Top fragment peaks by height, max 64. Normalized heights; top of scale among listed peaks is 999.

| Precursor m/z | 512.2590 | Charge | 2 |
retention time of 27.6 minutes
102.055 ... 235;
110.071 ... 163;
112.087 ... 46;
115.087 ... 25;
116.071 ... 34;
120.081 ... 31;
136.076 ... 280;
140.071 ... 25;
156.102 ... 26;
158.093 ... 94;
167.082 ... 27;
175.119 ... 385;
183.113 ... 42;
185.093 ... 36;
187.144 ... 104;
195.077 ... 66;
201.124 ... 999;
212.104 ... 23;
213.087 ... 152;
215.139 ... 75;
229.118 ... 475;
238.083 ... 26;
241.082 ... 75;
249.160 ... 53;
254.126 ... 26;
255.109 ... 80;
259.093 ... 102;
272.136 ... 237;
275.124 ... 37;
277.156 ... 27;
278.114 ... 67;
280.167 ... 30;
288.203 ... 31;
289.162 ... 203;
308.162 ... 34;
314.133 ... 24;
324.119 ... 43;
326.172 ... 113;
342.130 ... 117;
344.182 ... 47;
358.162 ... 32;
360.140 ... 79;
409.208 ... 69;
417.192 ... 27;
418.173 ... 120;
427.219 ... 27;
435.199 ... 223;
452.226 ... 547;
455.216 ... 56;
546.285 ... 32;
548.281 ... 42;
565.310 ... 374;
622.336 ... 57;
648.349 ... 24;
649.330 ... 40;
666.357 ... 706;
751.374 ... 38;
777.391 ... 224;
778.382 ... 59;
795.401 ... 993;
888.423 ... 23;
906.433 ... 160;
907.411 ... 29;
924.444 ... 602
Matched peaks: y1 at 175.12 | y2 at 289.16 | y3 at 452.23 | y4 at 565.31 | y5 at 666.36 | y6 at 795.40 | y7 at 924.44 | b2 at 229.12 | b3 at 358.16 | y1-NH3 at 158.09 | y2-NH3 at 272.14 | y3-NH3 at 435.20 | y4-NH3 at 548.28 | y5-H2O at 648.35 | y5-NH3 at 649.33 | y6-H2O at 777.39 | y7-H2O at 906.43 | y7-NH3 at 907.41 | a2 at 201.12 | int(TL-CO) at 187.14 | int(TL) at 215.14 | int(EE-H2O) at 241.08 | int(LY-CO) at 249.16 | int(EE) at 259.09 | int(LY) at 277.16 | int(YN) at 278.11 | int(ETL-H2O) at 326.17 | int(EET-H2O) at 342.13 | int(ETL) at 344.18 | int(EET) at 360.14 | immonium E at 102.06 | immonium R-NH3 at 112.09 | immonium Y at 136.08
Peptide: VEETLYNR (high, 99%)
Error: +0.2 ppm
Cleavages seen: 7 of 7
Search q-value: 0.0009
Neutral mass: 1022.503 Da
Specificity: one end was not made by the enzyme

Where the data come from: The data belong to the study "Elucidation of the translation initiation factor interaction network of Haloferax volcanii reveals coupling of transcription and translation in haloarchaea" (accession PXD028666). Source species: Haloferax volcanii. Recorded for this sample: material: cytoplasmic extract, nickel affinity eluate; extract: His6-tag co-affinity isolation, tryptic digest. Enzymatic digestion was performed using trypsin. How were the spectra acquired? On LTQ Orbitrap Velos, using HCD.